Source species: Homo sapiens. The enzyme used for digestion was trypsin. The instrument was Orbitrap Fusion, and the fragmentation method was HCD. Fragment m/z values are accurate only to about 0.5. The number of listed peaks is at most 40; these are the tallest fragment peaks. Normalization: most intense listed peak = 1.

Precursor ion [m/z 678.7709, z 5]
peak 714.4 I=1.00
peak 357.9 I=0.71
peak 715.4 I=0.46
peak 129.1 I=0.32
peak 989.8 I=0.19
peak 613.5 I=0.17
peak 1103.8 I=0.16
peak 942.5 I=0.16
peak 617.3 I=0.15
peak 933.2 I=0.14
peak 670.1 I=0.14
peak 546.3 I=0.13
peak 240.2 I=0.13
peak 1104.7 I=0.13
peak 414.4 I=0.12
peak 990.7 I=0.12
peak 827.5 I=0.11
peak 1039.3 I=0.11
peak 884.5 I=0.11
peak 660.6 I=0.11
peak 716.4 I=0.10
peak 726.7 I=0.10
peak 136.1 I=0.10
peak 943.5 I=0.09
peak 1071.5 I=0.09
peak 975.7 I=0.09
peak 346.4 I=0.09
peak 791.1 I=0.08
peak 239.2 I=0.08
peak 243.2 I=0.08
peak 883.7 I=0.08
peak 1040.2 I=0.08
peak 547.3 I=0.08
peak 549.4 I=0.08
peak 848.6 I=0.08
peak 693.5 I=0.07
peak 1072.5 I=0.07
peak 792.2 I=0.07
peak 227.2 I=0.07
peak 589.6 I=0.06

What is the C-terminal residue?
R (arginine).

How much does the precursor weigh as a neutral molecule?
Take the m/z, subtract 1.00728, multiply what remains by 5, and you get 3388.818 Da.

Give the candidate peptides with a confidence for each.
KQPSLHYTAAQLLEKGVLVEIEDLPASHFR, very strong

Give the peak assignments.
y(4) = 546.3, y(5) = 617.3, y(6) = 714.4, y(6)++ = 357.9, y(7) = 827.5, y(7)++ = 414.4, y(8) = 942.5, y(9) = 1071.5, b(2)++ = 129.1, b(6)++ = 346.4, b(10)++ = 549.4, b(11)++ = 613.5, b(12)++ = 670.1, b(13)++ = 726.7, b(14)++ = 791.1, b(16)++ = 883.7, b(16)+++ = 589.6, b(17)++ = 933.2, b(18)++ = 989.8, b(19)++ = 1039.3, b(20)++ = 1103.8, b(2)-H2O = 239.2, b(2)-NH3 = 240.2, immonium Y = 136.1, y(6) isotope = 715.4, y(8) isotope = 943.5, y(9) isotope = 1072.5

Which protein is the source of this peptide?
Ras GTPase-activating-like protein IQGAP3 (IQGAP3, Q86VI3), residues 1531 to 1560.